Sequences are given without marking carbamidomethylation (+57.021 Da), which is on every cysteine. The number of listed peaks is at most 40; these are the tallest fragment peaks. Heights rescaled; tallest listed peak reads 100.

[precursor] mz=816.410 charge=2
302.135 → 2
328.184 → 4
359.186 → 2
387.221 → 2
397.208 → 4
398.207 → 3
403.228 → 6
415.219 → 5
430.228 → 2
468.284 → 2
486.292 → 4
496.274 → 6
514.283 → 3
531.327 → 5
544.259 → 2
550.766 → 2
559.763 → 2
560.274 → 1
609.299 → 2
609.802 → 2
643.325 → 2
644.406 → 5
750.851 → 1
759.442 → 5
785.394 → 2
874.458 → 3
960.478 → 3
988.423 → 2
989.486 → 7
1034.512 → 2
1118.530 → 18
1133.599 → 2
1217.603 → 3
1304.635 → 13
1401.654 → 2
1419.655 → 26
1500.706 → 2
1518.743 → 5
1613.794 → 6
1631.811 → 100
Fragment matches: y3 (403.228) | y4 (531.327) | y5 (644.406) | y6 (759.442) | y7 (874.458) | y8 (989.486) | y9 (1118.530) | y9^2+ (559.763) | y10 (1217.603) | y10^2+ (609.299) | y11 (1304.635) | y12 (1419.655) | y13 (1518.743) | b3 (328.184) | b4 (415.219) | b5 (514.283) | b6 (643.325) | b9 (988.423) | y9-18^2+ (550.766) | y12-18 (1401.654) | y13-18 (1500.706) | y13-18^2+ (750.851) | b4-18 (397.208) | b5-18 (496.274) | a4 (387.221) | a5 (486.292) | prec (1631.811) | internal-VDS (302.135) | y10^2+ isotope (609.802)
Ranked matches:
1) LVDSVEDDDLKVER, 99%
Molecular formula: C68H114N18O28 | Theoretical neutral mass: 1630.8050 Da | Share of listed intensity explained: 90% | Bonds covered: 11 of 13 | Neutral mass: 1630.805 Da | Cleavage: one end was not made by the enzyme | Order not fixed by the main ion series: V12-R14

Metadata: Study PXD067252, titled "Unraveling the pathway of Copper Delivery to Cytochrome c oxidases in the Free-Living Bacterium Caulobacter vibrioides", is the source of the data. Organism: Caulobacter vibrioides NA1000. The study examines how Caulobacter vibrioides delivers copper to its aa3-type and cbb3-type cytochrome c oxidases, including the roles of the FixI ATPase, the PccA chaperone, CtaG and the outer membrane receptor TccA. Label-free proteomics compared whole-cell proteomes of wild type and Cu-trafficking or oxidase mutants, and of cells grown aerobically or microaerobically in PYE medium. Sample conditions: strain: NA1000; material: whole cells. Proteins were subjected to digestion with trypsin. Instrument: timsTOF Pro.